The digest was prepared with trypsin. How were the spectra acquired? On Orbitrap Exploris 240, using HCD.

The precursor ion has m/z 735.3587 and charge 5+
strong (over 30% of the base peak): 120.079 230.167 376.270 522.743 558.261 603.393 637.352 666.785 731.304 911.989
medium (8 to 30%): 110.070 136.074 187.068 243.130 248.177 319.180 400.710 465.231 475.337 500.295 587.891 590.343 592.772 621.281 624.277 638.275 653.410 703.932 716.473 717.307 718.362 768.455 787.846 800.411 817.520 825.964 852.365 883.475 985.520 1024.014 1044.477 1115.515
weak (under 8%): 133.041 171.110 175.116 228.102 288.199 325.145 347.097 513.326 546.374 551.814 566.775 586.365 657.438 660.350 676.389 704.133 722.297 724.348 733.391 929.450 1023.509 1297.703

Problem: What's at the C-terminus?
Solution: The residue is lysine (K).

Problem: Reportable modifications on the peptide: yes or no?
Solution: Yes, the peptide bears a TMT 6/10/11-plex tag on the N-terminus, carbamidomethylation on C10, a TMT 6/10/11-plex tag on K22 and a TMT 6/10/11-plex tag on K27.

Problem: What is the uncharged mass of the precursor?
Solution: The neutral mass is 3671.757 Da, from (m/z − 1.00728) × 5.

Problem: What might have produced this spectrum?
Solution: [+229.1629]-GGGVHYEDAC[+57.0215]GELEFGDDETMK[+229.1629]TLQVK[+229.1629], 0.99

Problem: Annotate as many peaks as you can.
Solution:
376.270 y1 +K[+229.1629]
475.337 y2 +V
603.393 y3 +Q
716.473 y4 +L
817.520 y5 +T
587.891 y6++ +K[+229.1629]
653.410 y7++ +M
703.932 y8++ +T
768.455 y9++ +E
825.964 y10++ +D
883.475 y11++ +D
911.989 y12++ +G
985.520 y13++ +F
500.295 b4
637.352 b5 +H
319.180 b5++
800.411 b6 +Y
400.710 b6++
929.450 b7 +E
465.231 b7++
1044.477 b8 +D
522.743 b8++
1115.515 b9 +A
558.261 b9++
638.275 b10++ +C[+57.0215]
666.785 b11++ +G
731.304 b12++ +E
787.846 b13++ +L
852.365 b14++ +E
586.365 y3-NH3
722.297 b12-H2O++
187.068 internal-DA
243.130 internal-EL
347.097 internal-DAC[+57.0215]
590.343 internal-TMK[+229.1629]
110.070 H immonium
120.079 F immonium
133.041 C(cam) immonium
136.074 Y immonium
230.167 cleaved tag

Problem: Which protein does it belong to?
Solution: Sodium/calcium exchanger 2 (Slc8a2, Q8K596), residues 568 to 594 (not unique: other genes encoding it, 1).

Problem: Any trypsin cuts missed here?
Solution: Number missed: 1, directly after K22.

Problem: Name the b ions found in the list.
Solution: b4, b5, b6, b7, b8, b9, b10, b11, b12, b13 and b14.